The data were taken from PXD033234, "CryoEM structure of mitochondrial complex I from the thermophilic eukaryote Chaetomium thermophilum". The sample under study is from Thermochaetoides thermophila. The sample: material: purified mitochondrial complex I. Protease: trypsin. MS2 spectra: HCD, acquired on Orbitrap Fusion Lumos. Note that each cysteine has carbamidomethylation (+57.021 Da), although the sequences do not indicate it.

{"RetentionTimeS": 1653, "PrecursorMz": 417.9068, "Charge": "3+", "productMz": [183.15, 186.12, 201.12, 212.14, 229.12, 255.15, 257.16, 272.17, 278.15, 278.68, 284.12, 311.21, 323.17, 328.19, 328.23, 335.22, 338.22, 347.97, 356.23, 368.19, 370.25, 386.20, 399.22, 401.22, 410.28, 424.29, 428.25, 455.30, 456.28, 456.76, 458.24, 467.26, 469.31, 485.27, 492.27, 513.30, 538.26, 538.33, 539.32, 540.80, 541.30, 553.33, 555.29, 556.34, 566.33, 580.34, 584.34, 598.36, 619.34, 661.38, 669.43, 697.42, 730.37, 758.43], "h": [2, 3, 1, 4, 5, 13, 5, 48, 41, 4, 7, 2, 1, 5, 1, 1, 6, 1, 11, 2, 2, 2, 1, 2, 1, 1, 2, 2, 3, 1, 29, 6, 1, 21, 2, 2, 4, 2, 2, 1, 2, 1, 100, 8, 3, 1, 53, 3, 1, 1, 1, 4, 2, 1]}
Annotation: 186.12 (internal-GK); 201.12 (internal-VE-CO); 229.12 (internal-VE); 255.15 (y2-NH3); 257.16 (b3); 272.17 (y2); 278.15 (y5 2+); 284.12 (internal-PGE); 328.19 (internal-VEV); 328.23 (a4); 338.22 (b4-H2O); 356.23 (b4); 401.22 (y3); 456.28 (internal-KVEV); 458.24 (y4); 467.26 (b5-H2O); 485.27 (b5); 538.26 (y5-NH3); 555.29 (y5); 556.34 (a6); 566.33 (b6-H2O); 584.34 (b6); 669.43 (a7); 697.42 (b7)
Call: AGKVEVIPGEPR
Confidence: almost certain
Modified residues: none; Elemental formula: C55H94N16O17; Theoretical neutral mass: 1250.6983 Da; Mass error: +0.2 ppm; Intensity explained: 88%; Cleavages seen: 8 of 11; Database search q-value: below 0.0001; From protein: Putative exocyst complex component sec10 protein (CTHT_0059750, G0SEU6); Position in protein: 840-851; Neutral mass: 1250.699 Da; Order not shown by the fragments: A1-K3, P11-R12